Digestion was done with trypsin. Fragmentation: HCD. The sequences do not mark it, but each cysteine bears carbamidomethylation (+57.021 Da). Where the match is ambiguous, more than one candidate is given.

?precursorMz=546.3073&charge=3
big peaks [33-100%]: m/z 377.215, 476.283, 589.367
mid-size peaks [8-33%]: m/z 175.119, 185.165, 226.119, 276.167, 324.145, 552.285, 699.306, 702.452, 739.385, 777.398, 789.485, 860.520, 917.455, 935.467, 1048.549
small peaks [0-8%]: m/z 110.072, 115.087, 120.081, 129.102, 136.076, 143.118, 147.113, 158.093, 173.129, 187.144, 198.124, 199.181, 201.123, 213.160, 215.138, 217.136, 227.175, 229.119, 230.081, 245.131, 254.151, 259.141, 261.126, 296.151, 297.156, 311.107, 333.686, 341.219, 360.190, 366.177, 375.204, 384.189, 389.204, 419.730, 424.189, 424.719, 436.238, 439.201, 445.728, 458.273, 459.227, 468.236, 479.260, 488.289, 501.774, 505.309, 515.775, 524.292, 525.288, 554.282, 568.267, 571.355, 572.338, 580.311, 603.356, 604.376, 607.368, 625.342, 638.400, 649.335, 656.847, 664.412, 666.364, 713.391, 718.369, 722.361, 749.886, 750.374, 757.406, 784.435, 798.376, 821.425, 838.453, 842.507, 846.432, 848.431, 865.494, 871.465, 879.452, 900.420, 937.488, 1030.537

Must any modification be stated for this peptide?
Yes, as follows: oxidation on M3.

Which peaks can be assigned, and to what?
* 175.119 = y1
* 276.167 = y2
* 377.215 = y3
* 476.283 = y4
* 589.367 = y5
* 702.452 = y6
* 789.485 = y7
* 860.520 = y8
* 439.201 = b3
* 552.285 = b4
* 649.335 = b5
* 777.398 = b6
* 389.204 = b6^2
* 848.431 = b7
* 424.719 = b7^2
* 935.467 = b8
* 468.236 = b8^2
* 1048.549 = b9
* 158.093 = y1-NH3
* 259.141 = y2-NH3
* 360.190 = y3-NH3
* 458.273 = y4-H2O
* 571.355 = y5-H2O
* 572.338 = y5-NH3
* 842.507 = y8-H2O
* 375.204 = b3-CH4SO
* 488.289 = b4-CH4SO
* 784.435 = b7-CH4SO
* 871.465 = b8-CH4SO
* 917.455 = b8-H2O
* 459.227 = b8-H2O^2
* 1030.537 = b9-H2O
* 515.775 = b9-H2O^2
* 524.292 = a4
* 173.129 = internal SI-CO
* 185.165 = internal LV-CO
* 198.124 = internal PQ-CO
* 199.181 = internal IL-CO
* 201.123 = internal SI
* 213.160 = internal LV
* 226.119 = internal PQ
* 227.175 = internal IL
* 261.126 = internal M(ox)L
* 297.156 = internal PQA
* 311.107 = internal YM(ox)
* 384.189 = internal PQAS
* 424.189 = internal YM(ox)L
* 136.076 = imm. Y

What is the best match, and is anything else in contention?
KYM(ox)LPQASILVTTR (0.99)

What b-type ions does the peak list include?
b3, b4, b5, b6, b7, b8 and b9.

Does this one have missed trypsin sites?
Cleavage was missed after K1, for a total of 1.

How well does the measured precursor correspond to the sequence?
Referenced to the computed m/z of 546.3079, the error is -1.1 ppm.